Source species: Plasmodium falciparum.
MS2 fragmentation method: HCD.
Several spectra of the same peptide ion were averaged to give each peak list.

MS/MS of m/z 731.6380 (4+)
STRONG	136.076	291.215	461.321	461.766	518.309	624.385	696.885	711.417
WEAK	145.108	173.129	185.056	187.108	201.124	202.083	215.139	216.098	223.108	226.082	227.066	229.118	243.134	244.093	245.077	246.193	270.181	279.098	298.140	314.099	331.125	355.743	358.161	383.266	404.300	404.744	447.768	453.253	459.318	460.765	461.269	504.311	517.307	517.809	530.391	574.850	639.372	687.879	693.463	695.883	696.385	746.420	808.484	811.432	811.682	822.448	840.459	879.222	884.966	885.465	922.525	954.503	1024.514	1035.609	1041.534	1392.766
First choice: [+144.1021]-K[+144.1021]IYDNILEDVYDLSNESYGIK[+144.1021], 0.99
Modifications: an iTRAQ 4-plex tag on the N-terminus, an iTRAQ 4-plex tag on K1 and an iTRAQ 4-plex tag on K21 | Intensity explained: 86% | Order not shown by the fragments: K1-I2, Y3-D4, Y11-D12
Annotated peaks:
| m/z | ion |
|---|---|
| 696.885 | b9²⁺ |
| 461.321 | y3 |
| 461.766 | b5²⁺ |
| 291.215 | y1 |
| 518.309 | b6²⁺ |
| 711.417 | y5 |
| 624.385 | y4 |
| 136.076 | Imm-Y |
| 885.465 | b12²⁺ |
| 639.372 | b8²⁺ |
| 574.850 | b7²⁺ |
| 404.744 | b4²⁺ |
| 404.300 | y2 |
| 922.525 | b5 |
| 808.484 | b4 |
| 1035.609 | b6 |
| 746.420 | b10²⁺ |
| 840.459 | y6 |
| 954.503 | y7 |
| 279.098 | internal-YD |
| 358.161 | internal-LED |
| 201.124 | internal-LS |
| 1041.534 | y8 |
| 687.879 | b9-H2O²⁺ |
| 453.253 | b5-NH3²⁺ |
| 145.108 | intact tag |
| 1392.766 | b9 |
| 822.448 | y6-H2O |
| 244.093 | internal-NE |
| 226.082 | internal-NE-H2O |
| 1024.514 | y8-NH3 |
| 243.134 | internal-LE |
| 530.391 | b2 |
| 173.129 | internal-LS-CO |
| 202.083 | internal-SN |
| 227.066 | internal-ED-H2O |
| 215.139 | internal-LE-CO |
| 245.077 | internal-ED |
| 331.125 | internal-SNE |
| 229.118 | internal-DL |
| 216.098 | internal-NE-CO |